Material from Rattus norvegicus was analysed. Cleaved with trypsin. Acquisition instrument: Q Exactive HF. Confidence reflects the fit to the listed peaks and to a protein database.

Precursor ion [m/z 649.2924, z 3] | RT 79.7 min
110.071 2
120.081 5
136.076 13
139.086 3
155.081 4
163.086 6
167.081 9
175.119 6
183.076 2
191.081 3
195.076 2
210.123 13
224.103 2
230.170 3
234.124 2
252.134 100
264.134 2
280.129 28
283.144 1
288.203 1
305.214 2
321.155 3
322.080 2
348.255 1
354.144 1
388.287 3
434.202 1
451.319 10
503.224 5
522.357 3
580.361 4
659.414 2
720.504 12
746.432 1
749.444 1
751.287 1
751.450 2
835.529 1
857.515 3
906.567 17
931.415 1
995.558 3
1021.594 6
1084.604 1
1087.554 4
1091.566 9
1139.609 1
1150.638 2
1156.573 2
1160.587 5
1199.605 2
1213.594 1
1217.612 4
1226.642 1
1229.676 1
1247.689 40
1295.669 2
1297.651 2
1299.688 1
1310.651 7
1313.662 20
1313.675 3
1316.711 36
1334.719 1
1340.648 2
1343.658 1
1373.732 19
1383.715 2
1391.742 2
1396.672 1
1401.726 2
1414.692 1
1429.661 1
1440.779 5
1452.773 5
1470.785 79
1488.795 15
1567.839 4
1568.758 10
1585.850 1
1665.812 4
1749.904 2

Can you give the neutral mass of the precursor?
Result 1944.855 Da; calc: (m/z − 1.00728) × 3.

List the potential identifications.
(ac)-AS(ph)PPGS(ph)PEDADK(tmtpro)LR, probability 0.99

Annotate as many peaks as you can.
155.081 is int. PG; 175.119 is y1; 183.076 is b2-H3PO4; 252.134 is int. PPG; 280.129 is b3-H3PO4; 288.203 is y2; 305.214 is intact tag; 322.080 is int. PGS(ph); 434.202 is b5-H3PO4; 720.504 is y3; 835.529 is y4; 906.567 is y5; 1021.594 is y6; 1150.638 is y7; 1229.676 is y8-H2O; 1247.689 is y8; 1316.711 is y9-H3PO4; 1373.732 is y10-H3PO4; 1396.672 is y9-H2O; 1414.692 is y9; 1470.785 is y11-H3PO4; 1567.839 is y12-H3PO4; 1568.758 is y11; 1665.812 is y12

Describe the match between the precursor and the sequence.
Calculated m/z: 649.2925; error: -0.1 ppm.

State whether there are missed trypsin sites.
Yes: after K12 (1 in all).

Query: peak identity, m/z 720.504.
The m/z 720.504 peak is y3, meaning the last 3 residues (KLR), charge 1+.